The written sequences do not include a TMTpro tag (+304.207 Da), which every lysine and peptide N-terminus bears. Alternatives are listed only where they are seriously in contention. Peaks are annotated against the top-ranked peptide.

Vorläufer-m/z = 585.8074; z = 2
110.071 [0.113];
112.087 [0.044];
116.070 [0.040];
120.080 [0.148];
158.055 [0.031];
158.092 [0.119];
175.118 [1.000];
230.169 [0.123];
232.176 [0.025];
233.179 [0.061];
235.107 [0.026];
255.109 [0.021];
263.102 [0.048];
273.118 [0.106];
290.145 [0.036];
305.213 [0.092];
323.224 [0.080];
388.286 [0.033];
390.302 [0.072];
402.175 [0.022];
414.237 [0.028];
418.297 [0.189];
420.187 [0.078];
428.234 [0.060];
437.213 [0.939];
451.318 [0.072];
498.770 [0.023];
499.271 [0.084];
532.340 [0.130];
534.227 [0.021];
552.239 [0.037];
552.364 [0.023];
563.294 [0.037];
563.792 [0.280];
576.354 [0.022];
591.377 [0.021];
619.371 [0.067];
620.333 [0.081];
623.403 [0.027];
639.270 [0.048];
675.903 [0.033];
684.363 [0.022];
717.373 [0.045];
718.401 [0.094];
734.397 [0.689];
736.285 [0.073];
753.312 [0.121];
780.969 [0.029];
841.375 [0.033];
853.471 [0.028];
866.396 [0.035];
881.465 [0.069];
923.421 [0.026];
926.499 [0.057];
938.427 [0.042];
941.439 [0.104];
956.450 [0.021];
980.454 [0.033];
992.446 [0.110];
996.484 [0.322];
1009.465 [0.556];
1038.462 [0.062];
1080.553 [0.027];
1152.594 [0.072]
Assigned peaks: 175.118 is y1 +R; 290.145 is y2 +D; 437.213 is y3 +F; 552.239 is y4 +D; 639.270 is y5 +S; 753.312 is y6 +N; 418.297 is b1 +L; 532.340 is b2 +N; 619.371 is b3 +S; 734.397 is b4 +D; 881.465 is b5 +F; 996.484 is b6 +D; 158.092 is y1-NH3; 273.118 is y2-NH3; 420.187 is y3-NH3; 534.227 is y4-H2O; 736.285 is y6-NH3; 717.373 is b4-NH3; 390.302 is a1; 591.377 is a3; 853.471 is a5; 235.107 is int DF-CO; 263.102 is int DF; 112.087 is immonium R-NH3; 120.080 is immonium F; 305.213 is cleaved tag
Top candidate: LNSDFDR
Match probability: 99%
Competing matches: n/a
PTMs: only the fixed ones | Monoisotopic mass: 1169.6001 Da | Precursor error: +0.1 ppm | Bonds covered: 6 of 6 | Organism: Mus musculus | Stretches of unproven order: none

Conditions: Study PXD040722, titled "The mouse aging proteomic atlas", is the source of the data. Sample: Mus musculus. Sample conditions: strain: C57BL/6J; genotype: wild type; mixed in run: ages 6, 15, 24 and 30 months. Cleaved with trypsin. These spectra were measured on Orbitrap Fusion Lumos.